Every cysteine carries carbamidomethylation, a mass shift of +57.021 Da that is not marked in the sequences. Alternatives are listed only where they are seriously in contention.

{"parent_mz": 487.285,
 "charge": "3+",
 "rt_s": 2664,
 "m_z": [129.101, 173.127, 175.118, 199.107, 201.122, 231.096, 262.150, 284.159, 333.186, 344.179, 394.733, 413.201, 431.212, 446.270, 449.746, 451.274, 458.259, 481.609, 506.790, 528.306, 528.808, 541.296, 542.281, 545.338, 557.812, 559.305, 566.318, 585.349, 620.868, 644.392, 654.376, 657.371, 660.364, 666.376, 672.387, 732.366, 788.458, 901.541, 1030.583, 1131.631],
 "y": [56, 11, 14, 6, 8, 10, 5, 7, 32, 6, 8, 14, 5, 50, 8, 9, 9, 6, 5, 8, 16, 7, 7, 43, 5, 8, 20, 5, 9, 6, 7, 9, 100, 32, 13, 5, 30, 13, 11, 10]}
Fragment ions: y_1 at 175.118 | y_2 at 262.150 | y_3 at 333.186 | y_4 at 446.270 | y_5 at 545.338 | y_6 at 660.364 | y_7 at 788.458 | y_7²⁺ at 394.733 | y_8 at 901.541 | y_8²⁺ at 451.274 | y_9 at 1030.583 | y_10 at 1131.631 | y_10²⁺ at 566.318 | y_12²⁺ at 666.376 | b_5 at 559.305 | b_6 at 672.387 | b_8²⁺ at 458.259 | y_5-NH3 at 528.306 | y_9-H2O²⁺ at 506.790 | y_12-H2O²⁺ at 657.371 | b_2-NH3 at 199.107 | b_5-H2O at 541.296 | b_5-NH3 at 542.281 | b_6-H2O at 654.376 | b_8-NH3²⁺ at 449.746 | a_6 at 644.392 | precursor-NH3³⁺ at 481.609 | SL-CO internal at 173.127 | SL internal at 201.122 | TE internal at 231.096 | LTE internal at 344.179 | SLTE internal at 431.212
Sequences that fit:
1. KSLTEIKDVLASR (99%)
Modified residues: none; Molecular formula: C63H114N18O21; Monoisotopic mass: 1458.8406 Da; Bonds covered: 11 of 12; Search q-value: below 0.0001; Measured neutral mass: 1458.833 Da; Order not shown by the fragments: S2-L3

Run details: Protein digestion was performed with trypsin. Data were collected with HCD fragmentation on Orbitrap Fusion Lumos.